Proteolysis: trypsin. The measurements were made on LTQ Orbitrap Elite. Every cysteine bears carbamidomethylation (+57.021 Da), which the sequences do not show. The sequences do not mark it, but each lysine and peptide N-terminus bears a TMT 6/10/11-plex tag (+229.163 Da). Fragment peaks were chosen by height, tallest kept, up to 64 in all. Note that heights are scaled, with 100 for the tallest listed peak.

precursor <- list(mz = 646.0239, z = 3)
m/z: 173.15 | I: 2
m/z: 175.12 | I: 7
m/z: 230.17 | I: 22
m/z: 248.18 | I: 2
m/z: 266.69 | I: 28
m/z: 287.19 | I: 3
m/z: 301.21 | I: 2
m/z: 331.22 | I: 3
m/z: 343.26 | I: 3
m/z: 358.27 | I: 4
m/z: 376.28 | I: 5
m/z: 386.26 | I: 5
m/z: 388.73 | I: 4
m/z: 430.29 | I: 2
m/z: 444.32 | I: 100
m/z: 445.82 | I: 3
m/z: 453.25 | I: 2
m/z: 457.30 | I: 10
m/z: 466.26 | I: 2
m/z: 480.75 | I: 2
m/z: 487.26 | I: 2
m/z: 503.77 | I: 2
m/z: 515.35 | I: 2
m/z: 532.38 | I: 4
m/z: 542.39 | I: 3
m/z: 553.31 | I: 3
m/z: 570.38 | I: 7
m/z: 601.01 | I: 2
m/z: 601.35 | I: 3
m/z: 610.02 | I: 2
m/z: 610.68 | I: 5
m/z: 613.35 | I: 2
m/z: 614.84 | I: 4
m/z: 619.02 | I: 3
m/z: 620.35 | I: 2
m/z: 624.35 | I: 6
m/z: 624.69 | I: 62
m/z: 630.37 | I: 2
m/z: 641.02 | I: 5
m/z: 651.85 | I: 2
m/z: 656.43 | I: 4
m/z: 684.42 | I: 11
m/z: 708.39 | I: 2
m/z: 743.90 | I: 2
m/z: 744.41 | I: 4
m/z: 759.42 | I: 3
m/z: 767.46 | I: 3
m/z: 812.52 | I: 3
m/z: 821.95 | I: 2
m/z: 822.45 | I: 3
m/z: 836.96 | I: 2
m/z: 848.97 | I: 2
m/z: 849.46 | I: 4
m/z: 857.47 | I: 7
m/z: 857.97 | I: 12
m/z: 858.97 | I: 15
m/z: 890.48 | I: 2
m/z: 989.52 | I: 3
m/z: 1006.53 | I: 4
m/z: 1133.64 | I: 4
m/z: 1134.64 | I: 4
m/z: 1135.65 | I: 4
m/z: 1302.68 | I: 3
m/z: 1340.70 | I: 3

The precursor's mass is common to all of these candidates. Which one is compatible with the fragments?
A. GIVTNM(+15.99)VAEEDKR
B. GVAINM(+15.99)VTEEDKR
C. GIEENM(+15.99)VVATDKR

The answer is B, GVAINM(+15.99)VTEEDKR. b and y ions matched in the spectrum: 6 for A, 13 for B and 4 for C.

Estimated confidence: confident, 99%
Annotated peaks:
p-CH4SO 3+ 624.69
y2 2+ 266.69
cleaved tag 230.17
b5 684.42
b3 457.30
b4 570.38
y1 175.12
b2 386.26
a2 358.27
y4 2+ 388.73
y2 532.38
y6 1006.53
a5 656.43
b6-CH4SO 767.46
a4 542.39
b1 287.19
y7 2+ 553.31
y9-CH4SO 1302.68
y4-NH3 759.42
y2-NH3 515.35
y6 2+ 503.77
y5 2+ 453.25
y3-NH3 630.37